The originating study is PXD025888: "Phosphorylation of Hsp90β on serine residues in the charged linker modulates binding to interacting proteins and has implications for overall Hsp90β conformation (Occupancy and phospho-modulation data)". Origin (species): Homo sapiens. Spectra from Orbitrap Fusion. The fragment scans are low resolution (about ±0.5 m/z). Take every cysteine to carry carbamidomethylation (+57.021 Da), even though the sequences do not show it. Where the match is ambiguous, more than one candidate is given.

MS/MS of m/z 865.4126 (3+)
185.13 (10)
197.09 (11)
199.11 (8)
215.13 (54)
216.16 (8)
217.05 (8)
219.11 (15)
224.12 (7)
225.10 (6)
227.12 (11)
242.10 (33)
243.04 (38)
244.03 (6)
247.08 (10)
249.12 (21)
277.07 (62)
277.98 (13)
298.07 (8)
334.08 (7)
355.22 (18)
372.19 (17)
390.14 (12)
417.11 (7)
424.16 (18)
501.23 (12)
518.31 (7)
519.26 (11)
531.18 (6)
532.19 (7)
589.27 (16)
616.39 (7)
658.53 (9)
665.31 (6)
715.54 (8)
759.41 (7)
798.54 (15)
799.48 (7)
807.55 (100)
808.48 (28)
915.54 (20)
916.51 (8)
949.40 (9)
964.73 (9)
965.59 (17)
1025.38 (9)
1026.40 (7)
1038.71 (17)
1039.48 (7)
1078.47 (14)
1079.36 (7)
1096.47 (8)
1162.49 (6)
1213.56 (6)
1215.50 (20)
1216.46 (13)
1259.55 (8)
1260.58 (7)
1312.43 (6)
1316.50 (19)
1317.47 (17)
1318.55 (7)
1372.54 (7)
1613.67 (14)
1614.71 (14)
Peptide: ELFEFVTDPSITHENMDAYLSK(+8), confident
Modified residues: a heavy SILAC label on K22
Elemental formula: C110[13C]6H172N24[15N]2O39S
Calculated monoisotopic mass: 2593.2138 Da
Mass error: +0.8 ppm
Matched intensity: 56%
Backbone bonds with an ion: 14 of 21
Source protein: Serine/threonine-protein kinase RIO1 (RIOK1, Q9BRS2)
Protein positions: 380-401
Protein's organism: Homo sapiens
Order not shown by the fragments: E1-L2, T7-D8, P9-S10, H13-E14, N15-D17, S21-K22
What each peak is: 215.13: a2; 224.12: y2-H2O; 242.10: y2; 243.04: b2; 355.22: y3; 372.19: b3-H2O; 390.14: b3; 501.23: b4-H2O or y4-NH3; 518.31: y4; 519.26: b4; 589.27: y5; 658.53: y11++; 715.54: y12++; 798.54: y14-H2O++; 807.55: y14++; 915.54: y16++; 949.40: y8; 964.73: y17++; 1038.71: y18++; 1078.47: y9 or b9; 1215.50: y10; 1216.46: y10 isotope; 1316.50: y11; 1317.47: y11 isotope; 1613.67: y14; 1614.71: y14 isotope